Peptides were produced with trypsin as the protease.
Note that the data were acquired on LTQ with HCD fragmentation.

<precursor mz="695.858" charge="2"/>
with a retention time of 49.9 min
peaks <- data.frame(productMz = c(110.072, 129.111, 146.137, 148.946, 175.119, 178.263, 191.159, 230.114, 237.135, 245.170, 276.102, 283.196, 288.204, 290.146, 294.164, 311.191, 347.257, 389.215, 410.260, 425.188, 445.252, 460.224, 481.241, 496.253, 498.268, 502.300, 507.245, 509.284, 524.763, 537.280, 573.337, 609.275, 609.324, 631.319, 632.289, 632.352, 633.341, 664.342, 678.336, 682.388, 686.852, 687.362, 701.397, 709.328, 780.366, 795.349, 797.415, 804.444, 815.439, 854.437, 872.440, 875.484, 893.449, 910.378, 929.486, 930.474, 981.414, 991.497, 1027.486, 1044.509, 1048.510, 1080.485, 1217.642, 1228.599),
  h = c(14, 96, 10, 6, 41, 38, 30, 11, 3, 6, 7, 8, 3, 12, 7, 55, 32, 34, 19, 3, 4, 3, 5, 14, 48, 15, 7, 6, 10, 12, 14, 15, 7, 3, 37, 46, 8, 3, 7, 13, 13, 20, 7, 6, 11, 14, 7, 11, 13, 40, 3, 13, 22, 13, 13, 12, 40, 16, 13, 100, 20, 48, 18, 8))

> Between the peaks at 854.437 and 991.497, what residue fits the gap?
Taking the difference yields 137.060, in agreement with histidine (H), residue mass 137.059.

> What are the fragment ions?
y1: 175.12
y4: 498.27
y6: 682.39
y7: 797.42
y8: 854.44
y9: 991.50
y9++: 496.25
y10: 1048.51
y10++: 524.76
b3: 230.11
b6: 537.28
b8: 709.33
b9: 780.37
b10: 893.45
y4-NH3: 481.24
a6: 509.28
p-H2O++: 686.85
immonium H: 110.07

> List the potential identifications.
AGTLGHGDALPPER
Confidence in the match: very strong, 99%

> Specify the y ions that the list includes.
y1, y4, y6, y7, y8, y9 and y10.